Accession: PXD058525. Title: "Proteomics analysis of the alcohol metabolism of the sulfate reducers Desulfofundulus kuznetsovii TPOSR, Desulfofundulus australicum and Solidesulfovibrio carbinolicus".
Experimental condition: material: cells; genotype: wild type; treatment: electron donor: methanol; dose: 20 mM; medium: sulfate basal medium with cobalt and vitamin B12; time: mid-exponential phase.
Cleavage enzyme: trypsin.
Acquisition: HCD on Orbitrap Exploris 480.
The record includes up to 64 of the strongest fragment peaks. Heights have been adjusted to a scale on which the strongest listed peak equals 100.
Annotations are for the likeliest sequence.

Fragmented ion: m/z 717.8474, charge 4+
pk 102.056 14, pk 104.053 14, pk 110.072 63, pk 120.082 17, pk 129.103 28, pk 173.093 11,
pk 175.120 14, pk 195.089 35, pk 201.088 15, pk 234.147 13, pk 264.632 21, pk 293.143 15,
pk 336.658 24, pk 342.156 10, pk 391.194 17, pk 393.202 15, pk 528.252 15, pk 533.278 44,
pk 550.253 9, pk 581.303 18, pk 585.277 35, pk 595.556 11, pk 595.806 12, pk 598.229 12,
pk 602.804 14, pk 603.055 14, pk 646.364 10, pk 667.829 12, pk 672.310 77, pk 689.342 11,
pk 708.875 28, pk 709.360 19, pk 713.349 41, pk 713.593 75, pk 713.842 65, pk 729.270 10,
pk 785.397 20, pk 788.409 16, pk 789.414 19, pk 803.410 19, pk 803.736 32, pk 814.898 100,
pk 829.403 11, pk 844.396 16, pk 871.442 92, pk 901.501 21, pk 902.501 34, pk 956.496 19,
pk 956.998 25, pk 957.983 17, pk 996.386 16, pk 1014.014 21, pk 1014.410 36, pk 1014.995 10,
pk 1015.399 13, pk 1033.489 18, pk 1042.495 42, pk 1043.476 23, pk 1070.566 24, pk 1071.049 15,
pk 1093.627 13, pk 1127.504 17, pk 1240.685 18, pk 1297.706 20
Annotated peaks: y1 +R (175.12) | y3 +SE (391.19) | y4 +H (528.25) | y4^2 (264.63) | y5 +G (585.28) | y5^2 (293.14) | y6 +S (672.31) | y6^2 (336.66) | y7 +I (785.40) | y7^2 (393.20) | y14^2 (814.90) | y15^2 +L (871.44) | y15^3 (581.30) | y17^2 +GI (956.50) | y18^2 +D (1014.01) | y19^2 +L (1070.57) | y21^3 +HM (803.41) | y23^4 +ME (667.83) | b2 +EA (201.09) | b5 +MEH (598.23) | b6 +M (729.27) | b9 +LDG (1014.41) | b10 +I (1127.50) | b18^2 (1042.50) | y12-17^2 (713.84) | b9-18 (996.39) | b18-18^2 (1033.49) | a1 (102.06) | a2 (173.09) | precursor-18^4 (713.35) | precursor-17^4 (713.59) | imm M (104.05) | imm H (110.07) | imm F (120.08) | y17^2 iso1 (957.00)
Top hit: EAMEHMLDGILGQRPEFEISGHSER
Confidence: 0.99
Other contenders: none found
Modified residues: none
Error: +9.6 ppm
Matched intensity: 66%
Further peaks fit a co-eluting peptide: HGFSFIVIPAMSK (2+), giving b2 (195.09) | y2 (234.15) | b3 (342.16) | y5 (533.28) | y6 (646.36) | b6 (689.34) | b8 (901.50)